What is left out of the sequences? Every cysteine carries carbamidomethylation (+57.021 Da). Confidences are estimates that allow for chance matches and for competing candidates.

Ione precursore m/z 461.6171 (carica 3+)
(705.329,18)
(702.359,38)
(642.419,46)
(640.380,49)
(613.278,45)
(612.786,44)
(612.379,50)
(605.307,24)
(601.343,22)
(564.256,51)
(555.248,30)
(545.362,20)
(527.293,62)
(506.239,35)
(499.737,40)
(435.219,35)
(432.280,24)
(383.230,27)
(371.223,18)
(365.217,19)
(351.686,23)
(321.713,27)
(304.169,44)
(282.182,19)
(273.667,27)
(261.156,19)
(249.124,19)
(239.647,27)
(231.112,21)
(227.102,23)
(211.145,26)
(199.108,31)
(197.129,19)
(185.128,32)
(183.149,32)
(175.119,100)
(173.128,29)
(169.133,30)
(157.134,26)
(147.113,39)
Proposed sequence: ARELGLTPLATIK [near certain, 99%]
Modifications: none; Matched intensity: 28%; Cleavages seen: 6 of 12; Neutral mass: 1381.829 Da; Residues whose order the peaks leave open: A1-G5, A10-I12
Ion assignments: 147.113 y_1; 282.182 int. PLA; 321.713 y_6^2; 383.230 int. TPLA; 432.280 y_4; 527.293 b_5; 545.362 y_5; 612.379 a_6; 640.380 b_6; 642.419 y_6

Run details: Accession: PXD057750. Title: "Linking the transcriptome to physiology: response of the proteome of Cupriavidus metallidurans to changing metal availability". The biological material was derived from Cupriavidus metallidurans CH34. Cupriavidus metallidurans CH34 and its plasmid-free derivative AE104 were challenged with a toxic metal mix or starved of metals with EDTA and compared with untreated controls. Label-free bottom-up proteomics measured the proteome changes after 3 hours (1.5 cell duplications), in soluble and membrane fractions. Sample details: medium: Tris-buffered mineral salt medium with sodium gluconate. Protein cleavage by trypsin. Mass spectrometer: Orbitrap Exploris 480. Fragmentation method: HCD.